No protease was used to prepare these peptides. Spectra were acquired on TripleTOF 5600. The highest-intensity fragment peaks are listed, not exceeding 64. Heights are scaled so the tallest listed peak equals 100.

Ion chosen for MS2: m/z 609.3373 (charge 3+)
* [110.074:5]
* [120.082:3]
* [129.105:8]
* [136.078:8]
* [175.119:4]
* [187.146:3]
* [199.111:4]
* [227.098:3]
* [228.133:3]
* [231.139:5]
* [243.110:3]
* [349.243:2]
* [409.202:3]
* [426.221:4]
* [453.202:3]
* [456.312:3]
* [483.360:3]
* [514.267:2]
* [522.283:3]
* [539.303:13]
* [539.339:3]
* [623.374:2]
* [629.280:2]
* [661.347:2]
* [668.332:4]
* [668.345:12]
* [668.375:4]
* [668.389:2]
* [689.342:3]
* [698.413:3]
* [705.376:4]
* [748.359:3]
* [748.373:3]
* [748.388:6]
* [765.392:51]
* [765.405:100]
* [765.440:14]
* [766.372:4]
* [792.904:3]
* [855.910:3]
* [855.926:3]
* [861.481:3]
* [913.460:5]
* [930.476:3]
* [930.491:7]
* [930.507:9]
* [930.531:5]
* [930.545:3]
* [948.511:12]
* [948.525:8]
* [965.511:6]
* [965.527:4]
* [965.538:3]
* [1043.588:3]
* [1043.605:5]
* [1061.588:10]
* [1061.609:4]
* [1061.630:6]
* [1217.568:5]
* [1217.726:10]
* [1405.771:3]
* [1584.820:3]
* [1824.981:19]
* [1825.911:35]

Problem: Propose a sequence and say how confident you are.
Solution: LKTLNQYSIPEINHR
Match confidence: 99%

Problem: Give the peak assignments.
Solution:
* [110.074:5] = H immonium
* [120.082:3] = ?
* [129.105:8] = ?
* [136.078:8] = Y immonium
* [175.119:4] = y1
* [187.146:3] = ?
* [199.111:4] = ?
* [227.098:3] = ?
* [228.133:3] = LN internal
* [231.139:5] = ?
* [243.110:3] = NQ internal
* [349.243:2] = ?
* [409.202:3] = y3-NH3
* [426.221:4] = y3
* [453.202:3] = ?
* [456.312:3] = b4
* [483.360:3] = ?
* [514.267:2] = ?
* [522.283:3] = y4-NH3
* [539.303:13] = y4
* [539.339:3] = ?
* [623.374:2] = ?
* [629.280:2] = ?
* [661.347:2] = ?
* [668.332:4] = ?
* [668.345:12] = y5
* [668.375:4] = ?
* [668.389:2] = ?
* [689.342:3] = ?
* [698.413:3] = b6
* [705.376:4] = ?
* [748.359:3] = ?
* [748.373:3] = y6-NH3
* [748.388:6] = ?
* [765.392:51] = ?
* [765.405:100] = y6
* [765.440:14] = ?
* [766.372:4] = ?
* [792.904:3] = y13 2+
* [855.910:3] = ?
* [855.926:3] = ?
* [861.481:3] = b7
* [913.460:5] = ?
* [930.476:3] = ?
* [930.491:7] = ?
* [930.507:9] = b8-H2O
* [930.531:5] = ?
* [930.545:3] = ?
* [948.511:12] = b8
* [948.525:8] = ?
* [965.511:6] = y8
* [965.527:4] = ?
* [965.538:3] = ?
* [1043.588:3] = b9-H2O
* [1043.605:5] = ?
* [1061.588:10] = ?
* [1061.609:4] = b9
* [1061.630:6] = ?
* [1217.568:5] = ?
* [1217.726:10] = ?
* [1405.771:3] = ?
* [1584.820:3] = y13
* [1824.981:19] = ?
* [1825.911:35] = ?